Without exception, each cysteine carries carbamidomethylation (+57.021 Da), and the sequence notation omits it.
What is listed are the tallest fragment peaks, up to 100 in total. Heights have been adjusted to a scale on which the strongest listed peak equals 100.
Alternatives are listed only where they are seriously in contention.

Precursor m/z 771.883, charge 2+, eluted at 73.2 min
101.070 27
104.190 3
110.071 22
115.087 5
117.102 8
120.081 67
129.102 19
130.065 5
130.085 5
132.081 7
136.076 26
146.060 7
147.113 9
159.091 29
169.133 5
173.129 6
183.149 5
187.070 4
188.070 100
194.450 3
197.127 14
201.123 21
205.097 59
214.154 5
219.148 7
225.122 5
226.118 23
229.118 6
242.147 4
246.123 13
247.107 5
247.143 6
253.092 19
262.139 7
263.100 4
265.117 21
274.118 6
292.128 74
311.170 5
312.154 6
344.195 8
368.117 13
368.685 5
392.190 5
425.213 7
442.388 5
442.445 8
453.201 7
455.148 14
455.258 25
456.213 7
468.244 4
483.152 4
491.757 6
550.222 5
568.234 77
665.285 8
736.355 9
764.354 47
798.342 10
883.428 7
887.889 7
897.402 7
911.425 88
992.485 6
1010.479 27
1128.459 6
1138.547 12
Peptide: LSDHDPVFVQLSW (99%)
Molecular formula: C72H103N17O21
Theoretical neutral mass: 1541.7514 Da
Share of listed intensity explained: 61%
Cleavages seen: 8 of 12
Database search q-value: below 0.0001
Order not shown by the fragments: L1-S2, D3-D5, V9-Q10
Assigned peaks: imm Q = 101.070 | imm H = 110.071 | imm F = 120.081 | imm W = 159.091 | int PV-CO = 169.133 | a2+ = 173.129 | int PV = 197.127 | b2+ = 201.123 | y1+ = 205.097 | int QL-CO = 214.154 | int VF-CO = 219.148 | int QL = 242.147 | int VF = 247.143 | int DH = 253.092 | y2-H2O+ = 274.118 | y2+ = 292.128 | int DPV = 312.154 | int PVF = 344.195 | int DHD = 368.117 | int SDHD = 455.148 | b8++ = 456.213 | b5-H2O+ = 550.222 | b5+ = 568.234 | b6+ = 665.285 | a7+ = 736.355 | b7+ = 764.354 | a8+ = 883.428 | b8+ = 911.425 | b9-H2O+ = 992.485 | b10+ = 1138.547

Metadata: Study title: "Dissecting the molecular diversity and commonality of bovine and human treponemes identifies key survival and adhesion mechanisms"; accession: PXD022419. The sample: material: cell pellet. Proteolysis was carried out with trypsin. Spectra from Q Exactive.